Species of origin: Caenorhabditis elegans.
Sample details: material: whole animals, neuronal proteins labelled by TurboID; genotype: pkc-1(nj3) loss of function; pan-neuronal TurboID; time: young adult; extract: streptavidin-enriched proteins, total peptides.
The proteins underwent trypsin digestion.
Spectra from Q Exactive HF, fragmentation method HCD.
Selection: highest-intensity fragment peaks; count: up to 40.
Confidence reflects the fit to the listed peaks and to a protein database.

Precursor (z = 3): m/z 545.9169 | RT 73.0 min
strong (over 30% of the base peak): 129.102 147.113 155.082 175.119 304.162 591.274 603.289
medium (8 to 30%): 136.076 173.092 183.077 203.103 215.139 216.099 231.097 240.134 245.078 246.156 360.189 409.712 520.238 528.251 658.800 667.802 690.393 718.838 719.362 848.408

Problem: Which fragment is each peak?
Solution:
mz,ion
175.12,y1
304.16,y2
520.24,y4
591.27,y5
719.36,y6
360.19,y6++
848.41,y7
603.29,y10++
667.80,y11++
658.80,y11-H2O++
183.08,b2-H2O
173.09,a2
203.10,internal-TE-CO
231.10,internal-TE
245.08,internal-ED

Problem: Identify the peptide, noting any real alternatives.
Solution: EATEDEIEKASEER
P(correct): 99%

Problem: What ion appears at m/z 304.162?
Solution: The ion at m/z 304.162 is y2, corresponding to the last 2 residues (ER), charge 1+.

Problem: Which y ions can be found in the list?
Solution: y1, y2, y4, y5, y6, y7, y10 and y11.